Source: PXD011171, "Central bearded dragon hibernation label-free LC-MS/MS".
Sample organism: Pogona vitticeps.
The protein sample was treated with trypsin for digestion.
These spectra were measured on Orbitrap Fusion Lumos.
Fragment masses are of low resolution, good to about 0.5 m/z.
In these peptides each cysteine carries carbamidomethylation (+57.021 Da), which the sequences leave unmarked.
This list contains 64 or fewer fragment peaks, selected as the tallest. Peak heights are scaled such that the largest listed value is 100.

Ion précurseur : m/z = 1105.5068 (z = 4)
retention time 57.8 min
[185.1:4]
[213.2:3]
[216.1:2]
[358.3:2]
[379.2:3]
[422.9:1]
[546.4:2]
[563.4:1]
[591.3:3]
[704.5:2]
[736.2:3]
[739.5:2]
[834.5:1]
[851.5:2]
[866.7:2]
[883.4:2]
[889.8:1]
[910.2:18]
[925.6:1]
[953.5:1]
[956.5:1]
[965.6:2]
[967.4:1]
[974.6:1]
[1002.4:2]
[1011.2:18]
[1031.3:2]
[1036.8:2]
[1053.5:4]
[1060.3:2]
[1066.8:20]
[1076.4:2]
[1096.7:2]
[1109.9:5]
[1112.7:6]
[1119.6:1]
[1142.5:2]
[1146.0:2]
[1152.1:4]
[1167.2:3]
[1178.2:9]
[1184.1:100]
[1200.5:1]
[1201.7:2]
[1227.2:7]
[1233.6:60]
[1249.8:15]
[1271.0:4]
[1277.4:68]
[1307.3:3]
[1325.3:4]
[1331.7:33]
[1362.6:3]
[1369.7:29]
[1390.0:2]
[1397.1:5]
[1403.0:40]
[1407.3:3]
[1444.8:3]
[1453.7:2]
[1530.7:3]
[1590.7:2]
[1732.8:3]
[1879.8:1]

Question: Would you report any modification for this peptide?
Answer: No, nothing to report.

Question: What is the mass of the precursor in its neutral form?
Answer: 4417.998 Da = 4 × (m/z − 1.00728).

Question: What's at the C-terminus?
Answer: R, that is, arginine.

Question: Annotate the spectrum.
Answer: [(216.1, "y3++ +QQR"), (910.2, "y14++"), (1011.2, "y16++ +SD"), (1249.8, "y20++"), (1307.3, "y21++ +D"), (1066.8, "y26+++"), (1152.1, "y28+++ +QQ"), (1184.1, "y29+++ +P"), (1233.6, "y30+++ +F"), (1277.4, "y31+++ +M"), (1331.7, "y32+++ +Y"), (1369.7, "y33+++ +N"), (1403.0, "y34+++ +T"), (213.2, "b2+ +VL"), (591.3, "b5+ +TNY"), (1167.2, "y19-H2O++"), (1362.6, "y22-H2O++"), (1178.2, "y29-H2O+++"), (185.1, "a2+")]

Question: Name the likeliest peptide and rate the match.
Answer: VLTNYMFPQQPRSDEDFQSDSDSFNPTLWEEQRQQR (almost certain, 99%)

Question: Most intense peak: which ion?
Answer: m/z 1184.1 is identified as y29+++, representing the last 29 residues (PQQPRSDEDFQSDSDSFNPTLWEEQRQQR), charge 3+.

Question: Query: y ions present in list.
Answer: y3, y14, y16, y20, y21, y26, y28, y29, y30, y31, y32, y33 and y34.

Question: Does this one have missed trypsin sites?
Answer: Missed after R12 and R33; count 2.

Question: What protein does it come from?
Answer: Leucine-rich repeat-containing protein 7 isoform X1 (LRRC7, A0A6J0TRK4), residues 421 to 456.